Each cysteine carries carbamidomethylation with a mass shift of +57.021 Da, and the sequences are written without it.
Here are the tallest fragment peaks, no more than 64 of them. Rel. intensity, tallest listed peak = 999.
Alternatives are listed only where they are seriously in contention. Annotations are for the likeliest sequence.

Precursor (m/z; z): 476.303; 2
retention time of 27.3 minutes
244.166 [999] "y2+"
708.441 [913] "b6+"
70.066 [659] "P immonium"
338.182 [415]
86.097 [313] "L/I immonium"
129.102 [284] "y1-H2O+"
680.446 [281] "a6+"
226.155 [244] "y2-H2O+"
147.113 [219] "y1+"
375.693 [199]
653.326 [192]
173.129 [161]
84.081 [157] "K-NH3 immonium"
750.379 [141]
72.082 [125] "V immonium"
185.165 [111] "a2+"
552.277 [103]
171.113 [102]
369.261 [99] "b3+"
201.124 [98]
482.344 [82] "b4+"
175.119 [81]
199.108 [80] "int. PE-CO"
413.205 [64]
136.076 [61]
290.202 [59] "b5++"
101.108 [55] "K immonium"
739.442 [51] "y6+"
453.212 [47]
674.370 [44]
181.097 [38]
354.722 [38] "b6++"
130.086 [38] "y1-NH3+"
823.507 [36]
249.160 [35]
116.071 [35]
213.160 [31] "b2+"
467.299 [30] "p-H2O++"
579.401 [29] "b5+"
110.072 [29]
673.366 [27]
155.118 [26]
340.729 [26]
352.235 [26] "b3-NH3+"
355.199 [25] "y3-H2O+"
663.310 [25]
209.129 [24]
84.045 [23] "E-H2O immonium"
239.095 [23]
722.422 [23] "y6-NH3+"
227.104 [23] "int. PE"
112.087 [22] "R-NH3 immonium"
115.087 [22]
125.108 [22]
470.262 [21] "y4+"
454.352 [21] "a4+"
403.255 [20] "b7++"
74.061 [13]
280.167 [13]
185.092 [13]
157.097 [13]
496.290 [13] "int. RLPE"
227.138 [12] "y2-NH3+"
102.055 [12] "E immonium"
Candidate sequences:
1) VIRLPEPK, confident
Elemental formula: C44H78N12O11 | Theoretical neutral mass: 950.5913 Da | Cleavages seen: 6 of 7 | Observed mass: 950.591 Da | Order not shown by the fragments: V1-I2

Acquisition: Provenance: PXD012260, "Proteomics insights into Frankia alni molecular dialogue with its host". In terms of species, the sample is from Frankia alni ACN14a. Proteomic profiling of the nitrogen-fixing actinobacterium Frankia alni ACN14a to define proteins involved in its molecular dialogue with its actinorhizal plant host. The sample: strain: ACN14a. The digest was prepared with trypsin. These spectra were measured on Q Exactive.